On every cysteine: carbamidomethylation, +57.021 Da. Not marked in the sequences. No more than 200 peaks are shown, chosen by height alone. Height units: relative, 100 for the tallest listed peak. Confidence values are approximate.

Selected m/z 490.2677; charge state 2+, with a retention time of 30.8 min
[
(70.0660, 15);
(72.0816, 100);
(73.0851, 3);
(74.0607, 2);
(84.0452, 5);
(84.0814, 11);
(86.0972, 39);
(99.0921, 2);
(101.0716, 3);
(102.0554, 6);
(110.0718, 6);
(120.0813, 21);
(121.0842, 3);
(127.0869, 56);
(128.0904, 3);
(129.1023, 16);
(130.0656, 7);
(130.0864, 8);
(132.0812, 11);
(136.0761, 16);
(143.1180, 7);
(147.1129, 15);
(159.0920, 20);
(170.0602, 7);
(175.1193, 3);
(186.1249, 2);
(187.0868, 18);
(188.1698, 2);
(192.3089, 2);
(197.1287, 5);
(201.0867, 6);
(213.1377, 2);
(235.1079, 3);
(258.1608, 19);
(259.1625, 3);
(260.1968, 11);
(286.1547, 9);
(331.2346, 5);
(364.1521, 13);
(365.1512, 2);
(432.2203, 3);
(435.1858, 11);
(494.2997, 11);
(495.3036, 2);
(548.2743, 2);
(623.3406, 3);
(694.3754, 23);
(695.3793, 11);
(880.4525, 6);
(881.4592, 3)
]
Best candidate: VWAEYALK
Certainty: confident
Modifications: none | Formula: C48H70N10O12 | Monoisotopic mass: 978.5175 Da | Precursor mass error: +3.4 ppm | Bonds covered: 7 of 7 | Source protein: Pre-mRNA-processing-splicing factor 8 (Prpf8, Q99PV0) | Protein positions: 1385-1392 | Organism: Mus musculus | Measured neutral mass: 978.521 Da
Fragment matches: 72.0816 is imm. V; 73.0851 is imm. V M+1; 84.0452 is imm. E-H2O; 84.0814 is imm. K-NH3; 86.0972 is imm. L/I; 102.0554 is imm. E; 129.1023 is y1-H2O; 130.0864 is y1-NH3; 136.0761 is imm. Y; 147.1129 is y1; 159.0920 is imm. W; 201.0867 is int AE; 235.1079 is int YA; 258.1608 is a2; 259.1625 is a2 M+1; 260.1968 is y2; 286.1547 is b2; 331.2346 is y3; 364.1521 is int AEY; 432.2203 is y7-NH3(2+); 435.1858 is int AEYA; 494.2997 is y4; 495.3036 is y4 M+1; 623.3406 is y5; 694.3754 is y6; 695.3793 is y6 M+1; 880.4525 is y7; 881.4592 is y7 M+1

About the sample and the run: The sample is from Mus musculus. Recorded for this sample: strain: GAN-KP gastric cancer cells; material: extracellular vesicles from conditioned medium. Proteins were digested with trypsin. Instrument of acquisition: Q Exactive.